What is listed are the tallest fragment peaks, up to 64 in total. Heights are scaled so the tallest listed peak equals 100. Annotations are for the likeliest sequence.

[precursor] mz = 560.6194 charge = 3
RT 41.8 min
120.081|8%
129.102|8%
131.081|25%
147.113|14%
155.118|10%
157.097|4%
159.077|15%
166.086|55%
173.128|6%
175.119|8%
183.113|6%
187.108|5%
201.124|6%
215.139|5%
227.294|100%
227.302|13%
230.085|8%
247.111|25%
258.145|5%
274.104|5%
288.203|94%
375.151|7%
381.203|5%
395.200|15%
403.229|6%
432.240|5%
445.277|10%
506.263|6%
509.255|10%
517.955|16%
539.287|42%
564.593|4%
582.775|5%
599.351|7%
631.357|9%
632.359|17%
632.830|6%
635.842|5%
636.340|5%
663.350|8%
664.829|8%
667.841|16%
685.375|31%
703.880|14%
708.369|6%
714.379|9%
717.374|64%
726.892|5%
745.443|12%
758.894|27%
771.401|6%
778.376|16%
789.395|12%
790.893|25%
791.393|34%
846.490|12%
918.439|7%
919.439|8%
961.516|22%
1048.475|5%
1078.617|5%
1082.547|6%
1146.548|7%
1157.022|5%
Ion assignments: y1 175.119, b2-CH4SO 183.113, b2 247.111, y2 288.203, b7^2 395.200, y3 403.229, b9^2 509.255, parent-CH4SO^3 539.287, b10^2 582.775, y5-CH4SO 599.351, y11-CH4SO^2 635.842, y11-CH4SO^2 isotope 636.340, y5 663.350, y11^2 667.841, y12-CH4SO^2 685.375, y12-H2O^2 708.369, y6-CH4SO 714.379, y12^2 717.374, y13-CH4SO^2 758.894, y6 778.376, b7 789.395, y13^2 790.893, y13^2 isotope 791.393
Possible identities:
  VM(+15.99)VSRAEIDM(+15.99)LDIR 99%
Mods: oxidation on M2 and oxidation on M10
Monoisotopic mass: 1678.8382 Da
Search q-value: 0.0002
Protein match: Annexin A4 (ANXA4, P09525)
Residues: 271-284
Measured neutral mass: 1678.836 Da
Stretches of unproven order: S4-E7
Likely interfering peptide: SADTLWGIQK, charge 2, m/z 559.80; its peaks: y1 147.113, b2 159.077, b3 274.104, b4 375.151, y4 445.277, y5 631.357

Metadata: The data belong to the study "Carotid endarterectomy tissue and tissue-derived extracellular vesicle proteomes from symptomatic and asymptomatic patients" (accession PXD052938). The sample derives from Homo sapiens. enzyme=trypsin. Mass spectrometer Orbitrap Exploris 480, fragmentation HCD.